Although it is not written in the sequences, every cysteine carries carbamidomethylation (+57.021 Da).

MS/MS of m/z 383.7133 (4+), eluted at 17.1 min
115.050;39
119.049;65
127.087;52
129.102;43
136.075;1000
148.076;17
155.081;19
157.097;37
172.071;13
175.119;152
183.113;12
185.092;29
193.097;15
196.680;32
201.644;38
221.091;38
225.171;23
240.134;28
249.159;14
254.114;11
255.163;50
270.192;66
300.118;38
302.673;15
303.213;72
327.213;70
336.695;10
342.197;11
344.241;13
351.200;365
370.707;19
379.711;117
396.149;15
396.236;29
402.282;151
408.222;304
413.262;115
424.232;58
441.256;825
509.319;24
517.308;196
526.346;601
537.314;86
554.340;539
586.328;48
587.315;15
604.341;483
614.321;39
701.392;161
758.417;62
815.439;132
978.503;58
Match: RLGNLYGGPSDVKR
P(correct): 0.99
Lower-ranked matches: none close
PTMs: none; Mass error: -1.7 ppm; Bond coverage: 12 of 13; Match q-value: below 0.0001; Protein's organism: Sordaria macrospora; Neutral mass: 1530.824 Da
Matched peaks: [(115.050, "internal-GG"), (127.087, "b2-NH3²⁺"), (136.075, "immonium Y"), (155.081, "internal-GP"), (157.097, "internal-PS-CO"), (172.071, "internal-GN"), (175.119, "y1"), (185.092, "internal-PS"), (193.097, "internal-YG-CO"), (201.644, "y3²⁺"), (221.091, "internal-YG"), (270.192, "b2"), (300.118, "internal-PSD"), (302.673, "y5²⁺"), (303.213, "y2"), (327.213, "b3"), (342.197, "y6-H2O²⁺"), (351.200, "y6²⁺"), (370.707, "y7-H2O²⁺"), (379.711, "y7²⁺"), (402.282, "y3"), (408.222, "y8²⁺"), (413.262, "a4"), (424.232, "b4-NH3"), (441.256, "b4"), (517.308, "y4"), (526.346, "a5"), (537.314, "b5-NH3"), (554.340, "b5"), (586.328, "y5-H2O"), (587.315, "y5-NH3"), (604.341, "y5"), (701.392, "y6"), (758.417, "y7"), (815.439, "y8"), (978.503, "y9")]

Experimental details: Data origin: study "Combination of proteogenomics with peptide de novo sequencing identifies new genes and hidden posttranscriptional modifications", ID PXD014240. Taxonomy: Sordaria macrospora. Proteogenomics study refining the genome annotation of the model fungus Sordaria macrospora by combining database searches, six-frame translation and de novo peptide sequencing. Wild-type mycelium was grown in different media (BMM, CM, SWG) and for different times (2 to 7 days) to cover developmental and physiological states, including detection of A-to-I RNA editing events. The sample: strain: R19027 (wild type); genotype: wild type; genome: PRJNA391581; material: mycelium; time: 7 days; medium: BMM liquid medium; method: trypsin digestion, pH 8. The proteins were cleaved with trypsin.